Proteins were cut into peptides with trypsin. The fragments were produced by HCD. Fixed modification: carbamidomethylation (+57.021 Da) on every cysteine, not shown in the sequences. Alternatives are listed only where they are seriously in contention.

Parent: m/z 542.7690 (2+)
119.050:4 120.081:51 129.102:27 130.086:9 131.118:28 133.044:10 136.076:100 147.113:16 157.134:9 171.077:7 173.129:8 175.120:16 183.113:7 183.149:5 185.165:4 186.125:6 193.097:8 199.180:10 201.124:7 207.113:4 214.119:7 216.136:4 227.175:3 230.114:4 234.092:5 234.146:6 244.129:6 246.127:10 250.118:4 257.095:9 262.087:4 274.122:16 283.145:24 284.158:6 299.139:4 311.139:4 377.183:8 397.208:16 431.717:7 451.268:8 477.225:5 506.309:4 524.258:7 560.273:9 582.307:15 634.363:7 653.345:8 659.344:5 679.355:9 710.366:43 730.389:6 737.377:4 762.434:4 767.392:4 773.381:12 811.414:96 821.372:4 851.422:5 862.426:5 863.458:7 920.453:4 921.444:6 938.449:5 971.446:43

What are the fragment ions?
- imm. C(cam), 133.044
- imm. Y, 136.076
- y1, 175.120
- int(TGA), 230.114
- int(CT-CO), 234.092
- a2, 246.127
- int(CT), 262.087
- b2, 274.122
- y4-NH3++, 283.145
- y7-H2O++, 397.208
- y3, 451.268
- y8-H2O++, 477.225
- y4, 582.307
- y5, 653.345
- y6, 710.366
- y7, 811.414
- y8, 971.446

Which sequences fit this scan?
1) ICTGAMYLR, 99%

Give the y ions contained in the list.
y1, y3, y4, y5, y6, y7 and y8.

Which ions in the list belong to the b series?
b2.

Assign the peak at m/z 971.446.
m/z 971.446, ion y8, the last 8 residues (CTGAMYLR), charge 1+.